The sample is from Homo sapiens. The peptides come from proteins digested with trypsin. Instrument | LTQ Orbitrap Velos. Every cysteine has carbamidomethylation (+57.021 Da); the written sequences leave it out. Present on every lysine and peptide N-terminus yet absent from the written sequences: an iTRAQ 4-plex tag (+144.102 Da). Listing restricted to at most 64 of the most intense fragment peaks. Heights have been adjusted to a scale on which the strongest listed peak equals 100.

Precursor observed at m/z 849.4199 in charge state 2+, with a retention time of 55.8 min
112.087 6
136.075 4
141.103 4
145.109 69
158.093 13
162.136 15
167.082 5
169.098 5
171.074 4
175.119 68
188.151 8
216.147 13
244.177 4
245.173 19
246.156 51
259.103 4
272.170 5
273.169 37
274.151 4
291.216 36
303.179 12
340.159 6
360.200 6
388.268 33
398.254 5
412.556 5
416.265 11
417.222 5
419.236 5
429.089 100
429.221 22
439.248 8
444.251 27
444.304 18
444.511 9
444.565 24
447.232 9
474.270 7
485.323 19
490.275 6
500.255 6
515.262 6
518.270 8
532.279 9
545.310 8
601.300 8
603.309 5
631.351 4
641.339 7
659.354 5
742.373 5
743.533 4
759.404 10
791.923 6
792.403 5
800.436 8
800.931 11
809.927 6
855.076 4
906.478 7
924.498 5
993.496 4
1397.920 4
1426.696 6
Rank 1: ASLENS[+79.9663]LREVEAR (prob. 0.99)
Mods: phosphorylation on S6
Elemental formula: C64[13C]3H117N21[15N]O27P
Backbone bonds with an ion: 10 of 12
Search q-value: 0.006
Protein match: Keratin, type I cytoskeletal 18 (KRT18, P05783)
Location: 318-330
Precursor neutral mass: 1696.825 Da
Ion assignments:
mz,ion
112.087,immonium R-NH3
145.109,cleaved tag
158.093,y1-NH3
175.119,y1
188.151,a1
216.147,b1
246.156,y2
303.179,b2
388.268,a3
398.254,b3-H2O
416.265,b3
474.270,y4
545.310,b4
603.309,y5
631.351,a5
641.339,b5-H2O
659.354,b5
742.373,y6-NH3
759.404,y6
800.436,precursor-H3PO4^2
800.931,precursor-H3PO4^2 isotope